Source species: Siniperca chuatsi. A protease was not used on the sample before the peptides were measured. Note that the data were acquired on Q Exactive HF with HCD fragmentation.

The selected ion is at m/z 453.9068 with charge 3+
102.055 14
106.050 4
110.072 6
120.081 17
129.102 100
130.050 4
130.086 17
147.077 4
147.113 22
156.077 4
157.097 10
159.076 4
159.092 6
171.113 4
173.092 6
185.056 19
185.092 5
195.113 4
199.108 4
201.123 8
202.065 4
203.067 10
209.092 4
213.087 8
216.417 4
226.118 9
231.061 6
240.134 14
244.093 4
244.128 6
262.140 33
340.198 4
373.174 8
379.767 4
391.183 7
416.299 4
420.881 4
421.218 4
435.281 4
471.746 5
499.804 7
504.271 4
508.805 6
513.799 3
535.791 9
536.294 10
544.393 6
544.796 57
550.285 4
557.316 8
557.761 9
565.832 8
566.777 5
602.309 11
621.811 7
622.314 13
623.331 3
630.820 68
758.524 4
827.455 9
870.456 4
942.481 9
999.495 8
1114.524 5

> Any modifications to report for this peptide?
No modifications to list.

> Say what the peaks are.
102.055 imm(E); 129.102 a2+; 130.086 y1-NH3+; 147.113 y1+; 157.097 b2+; 159.092 imm(W); 244.128 a3+; 262.140 y2+; 373.174 y3-H2O+; 391.183 y3+; 420.881 y10+++; 421.218 y10+++ M+1; 504.271 y4+; 535.791 y8-H2O++; 536.294 y8-H2O++ M+1; 544.796 y8++; 602.309 y9++; 621.811 y10-H2O++; 630.820 y10++

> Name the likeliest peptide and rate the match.
VGDWRKNIEDK
Confidence: 99%